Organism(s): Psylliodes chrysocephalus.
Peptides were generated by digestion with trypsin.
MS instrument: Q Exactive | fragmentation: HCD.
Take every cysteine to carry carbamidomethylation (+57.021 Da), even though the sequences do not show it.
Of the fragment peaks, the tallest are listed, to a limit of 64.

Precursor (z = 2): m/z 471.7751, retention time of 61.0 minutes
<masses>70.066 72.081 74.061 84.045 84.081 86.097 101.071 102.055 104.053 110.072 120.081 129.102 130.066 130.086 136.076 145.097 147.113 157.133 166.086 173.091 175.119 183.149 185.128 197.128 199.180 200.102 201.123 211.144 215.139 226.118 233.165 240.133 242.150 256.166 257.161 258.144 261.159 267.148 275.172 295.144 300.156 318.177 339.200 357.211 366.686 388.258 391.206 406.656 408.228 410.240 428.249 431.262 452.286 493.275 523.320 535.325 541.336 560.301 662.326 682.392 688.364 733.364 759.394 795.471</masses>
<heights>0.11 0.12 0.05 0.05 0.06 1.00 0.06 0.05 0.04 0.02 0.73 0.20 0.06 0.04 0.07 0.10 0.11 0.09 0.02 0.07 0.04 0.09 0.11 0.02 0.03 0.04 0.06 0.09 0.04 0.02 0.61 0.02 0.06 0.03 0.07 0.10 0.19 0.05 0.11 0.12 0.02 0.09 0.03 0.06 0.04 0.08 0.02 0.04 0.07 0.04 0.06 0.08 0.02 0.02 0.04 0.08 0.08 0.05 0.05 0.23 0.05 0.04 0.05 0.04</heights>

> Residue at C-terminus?
The residue is lysine (K).

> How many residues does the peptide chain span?
7 amino acid residues.

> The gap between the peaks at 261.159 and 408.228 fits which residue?
Peak-to-peak difference 147.069; matches phenylalanine (F), residue mass 147.068.

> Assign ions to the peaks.
y1 at 147.11, y2 at 275.17, y3 at 388.26, y4 at 535.33, y5 at 682.39, y6 at 795.47, b2 at 261.16, b3 at 408.23, y1-H2O at 129.10, y1-NH3 at 130.09, y2-H2O at 257.16, y2-NH3 at 258.14, a2 at 233.17, internal-IQ at 242.15, internal-FF-CO at 267.15, internal-FF at 295.14, immonium Q-NH3 at 84.05, immonium K-NH3 at 84.08, immonium L/I at 86.10, immonium Q at 101.07, immonium F at 120.08

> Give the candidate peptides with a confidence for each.
1) FLFFIQK (prob. 0.99)